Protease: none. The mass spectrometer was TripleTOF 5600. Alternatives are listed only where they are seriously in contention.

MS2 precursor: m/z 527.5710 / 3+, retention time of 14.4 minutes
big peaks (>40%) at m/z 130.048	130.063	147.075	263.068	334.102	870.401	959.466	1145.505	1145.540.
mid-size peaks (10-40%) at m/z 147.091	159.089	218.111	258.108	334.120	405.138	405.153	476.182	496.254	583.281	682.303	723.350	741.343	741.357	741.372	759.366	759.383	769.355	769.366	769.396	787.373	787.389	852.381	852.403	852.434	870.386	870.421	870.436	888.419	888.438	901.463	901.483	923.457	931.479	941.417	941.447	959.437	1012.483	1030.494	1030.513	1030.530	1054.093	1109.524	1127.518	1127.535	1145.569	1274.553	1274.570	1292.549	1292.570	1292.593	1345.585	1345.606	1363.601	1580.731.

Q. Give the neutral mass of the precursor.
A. 1579.691 Da, found by subtracting 1.00728 from the m/z and multiplying the difference by 3.

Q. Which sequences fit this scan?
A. EDLRSWTAADM[Oxidation]AAQ (confident, 99%)

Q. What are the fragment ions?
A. 130.048: y(1)-17, 147.075: y(1), 159.089: Imm-W, 218.111: y(2), 258.108: AAD internal, 263.068: DM[Oxidation] internal, 334.102: ADM[Oxidation] internal, 405.138: AADM[Oxidation] internal, 496.254: b(4)-18, 583.281: b(5)-18, 682.303: b(12)^2+, 759.383: a(6), 769.366: b(6)-18, 787.373: b(6), 870.401: b(7)-18, 888.419: b(7), 941.447: b(8)-18, 959.466: b(8), 1012.483: b(9)-18, 1030.494: b(9), 1127.518: b(10)-18, 1145.505: b(10), 1274.553: b(11)-18, 1292.549: b(11), 1345.585: b(12)-18, 1363.601: b(12)

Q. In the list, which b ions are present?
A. b6, b7, b8, b9, b10, b11 and b12.